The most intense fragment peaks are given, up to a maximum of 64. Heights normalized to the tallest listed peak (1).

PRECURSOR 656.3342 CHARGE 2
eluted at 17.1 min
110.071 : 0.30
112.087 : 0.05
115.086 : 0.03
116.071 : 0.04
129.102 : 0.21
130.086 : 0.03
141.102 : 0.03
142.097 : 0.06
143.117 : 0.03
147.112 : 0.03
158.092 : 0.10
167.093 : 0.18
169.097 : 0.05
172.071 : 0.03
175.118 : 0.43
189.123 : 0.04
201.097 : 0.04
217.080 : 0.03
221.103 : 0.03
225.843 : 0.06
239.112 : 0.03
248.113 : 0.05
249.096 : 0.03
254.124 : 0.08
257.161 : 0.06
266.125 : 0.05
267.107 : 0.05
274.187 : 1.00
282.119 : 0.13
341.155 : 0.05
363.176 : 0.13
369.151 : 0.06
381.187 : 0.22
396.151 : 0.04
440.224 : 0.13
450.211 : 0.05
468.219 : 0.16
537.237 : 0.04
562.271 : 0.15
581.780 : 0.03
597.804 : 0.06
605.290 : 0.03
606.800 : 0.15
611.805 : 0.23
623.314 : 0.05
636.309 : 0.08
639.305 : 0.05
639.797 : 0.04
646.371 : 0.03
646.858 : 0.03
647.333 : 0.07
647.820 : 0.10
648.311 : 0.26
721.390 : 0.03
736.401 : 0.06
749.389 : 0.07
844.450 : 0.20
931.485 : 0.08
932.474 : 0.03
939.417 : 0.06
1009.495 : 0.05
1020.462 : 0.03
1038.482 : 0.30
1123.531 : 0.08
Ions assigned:
175.118	y1
274.187	y2
844.450	y8
931.485	y9
606.800	y11²⁺
381.187	b3
468.219	b4
636.309	b6
749.389	b7
1038.482	b10
158.092	y1-NH3
257.161	y2-NH3
169.097	b2-H2O
363.176	b3-H2O
450.211	b4-H2O
1020.462	b10-H2O
440.224	a4
647.333	p-H2O²⁺
647.820	p-NH3²⁺
254.124	internal SH[+57.0215]-CO
282.119	internal SH[+57.0215]
369.151	internal SH[+57.0215]S
110.071	Imm-H
112.087	Imm-R-NH3
Best hit: VSH[+57.0215]SPALSSDVR, 75%; or something unlisted, 25%

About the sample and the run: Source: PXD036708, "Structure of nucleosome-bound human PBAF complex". Organism(s): Homo sapiens. The sample: strain: Expi293F; material: purified recombinant PBAF complex bound to acetylated nucleosome; treatment: DSS cross-linking with ADP-BeF3. Proteins were digested with trypsin. How were the spectra acquired? On Q Exactive, using HCD.